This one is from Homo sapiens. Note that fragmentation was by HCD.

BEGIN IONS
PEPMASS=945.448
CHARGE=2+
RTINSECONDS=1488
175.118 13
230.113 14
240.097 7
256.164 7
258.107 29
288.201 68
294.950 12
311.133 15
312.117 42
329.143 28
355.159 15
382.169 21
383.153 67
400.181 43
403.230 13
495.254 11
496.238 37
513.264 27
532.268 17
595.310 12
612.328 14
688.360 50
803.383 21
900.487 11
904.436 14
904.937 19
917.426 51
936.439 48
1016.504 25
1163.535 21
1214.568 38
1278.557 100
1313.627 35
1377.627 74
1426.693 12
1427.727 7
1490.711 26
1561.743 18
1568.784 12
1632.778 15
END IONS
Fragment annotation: {"y1+": 175.118, "y2+": 288.201, "y3+": 403.230, "y4+": 532.268, "y6+": 688.360, "y7+": 803.383, "y8+": 917.426, "y9+": 1016.504, "y10+": 1163.535, "y11+": 1278.557, "y12+": 1377.627, "y13+": 1490.711, "y14+": 1561.743, "y15+": 1632.778, "b2+": 258.107, "b3+": 329.143, "b4+": 400.181, "b5+": 513.264, "b6+": 612.328, "y12-CH4SO+": 1313.627, "y15-CH4SO+": 1568.784, "b2-H2O+": 240.097, "b3-H2O+": 311.133, "b3-NH3+": 312.117, "b4-H2O+": 382.169, "b4-NH3+": 383.153, "b5-H2O+": 495.254, "b5-NH3+": 496.238, "b6-NH3+": 595.310, "a2+": 230.113, "p-H2O++": 936.439, "int(AAL)": 256.164}
Best match: QEAALVDM[+15.9949]VNDGVEDLR, almost certain, 99%
Mods: oxidation on M8 | Monoisotopic mass: 1888.8837 Da | Matched intensity: 89% | Backbone bonds with an ion: 14 of 16 | Protein's organism: Homo sapiens | Measured neutral mass: 1888.881 Da